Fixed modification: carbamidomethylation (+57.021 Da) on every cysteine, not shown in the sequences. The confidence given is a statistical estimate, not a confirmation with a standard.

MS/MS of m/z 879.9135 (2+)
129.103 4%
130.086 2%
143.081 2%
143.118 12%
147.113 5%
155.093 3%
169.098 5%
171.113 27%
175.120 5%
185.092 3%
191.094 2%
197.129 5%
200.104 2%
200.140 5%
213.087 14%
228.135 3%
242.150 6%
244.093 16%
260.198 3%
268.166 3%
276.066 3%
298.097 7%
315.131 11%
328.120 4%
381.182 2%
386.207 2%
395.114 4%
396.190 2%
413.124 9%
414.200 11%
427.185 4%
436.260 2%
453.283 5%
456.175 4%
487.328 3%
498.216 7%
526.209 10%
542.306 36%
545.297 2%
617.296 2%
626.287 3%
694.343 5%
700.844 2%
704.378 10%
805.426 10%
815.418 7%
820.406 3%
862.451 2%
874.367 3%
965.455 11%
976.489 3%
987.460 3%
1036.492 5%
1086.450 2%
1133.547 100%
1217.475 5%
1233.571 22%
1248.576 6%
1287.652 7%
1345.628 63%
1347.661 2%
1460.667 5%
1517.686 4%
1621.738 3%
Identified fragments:
y11+	1133.547
y13+	1345.628
b2+	171.113
internal AGD	244.093
internal DP	213.087
a2+	143.118
internal AAGD	315.131
b5+	414.200
y9+	965.455
y8+	805.426
y7+	704.378
b3+	242.150
y12+	1248.576
y10+	1036.492
internal PA	169.098
y14+	1460.667
y1+	147.113
y1-H2O+	129.103
y15+	1517.686
y5+	487.328
internal DP-CO	185.092
y2+	260.198
internal GGI	228.135
y1-NH3+	130.086
a5+	386.207
internal AA	143.081
b5-H2O+	396.190
internal AAG	200.104
Peptide matches:
1. VAAGDPDPACTGCGGILK, 99%
Molecular formula: C72H119N21O26S2; Intensity explained: 64%; Source protein: protein acetyllysine N-acetyltransferase (cobB2, A0ABY3YWA5); Residues: 149-166; Taxon: Streptomyces rimosus; Neutral mass: 1757.812 Da; Order not fixed by the main ion series: V1-A2, G12-C13, G14-I16

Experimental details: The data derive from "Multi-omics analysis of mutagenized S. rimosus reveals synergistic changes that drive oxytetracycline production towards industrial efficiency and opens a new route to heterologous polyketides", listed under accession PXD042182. Taxonomy: Streptomyces rimosus subsp. rimosus. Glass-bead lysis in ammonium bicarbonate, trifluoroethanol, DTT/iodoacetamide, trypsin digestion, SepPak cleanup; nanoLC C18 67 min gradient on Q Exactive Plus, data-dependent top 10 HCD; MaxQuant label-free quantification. Peptides were produced with trypsin as the protease. Fragments with a clear isotope pattern were recalculated as singly charged ions.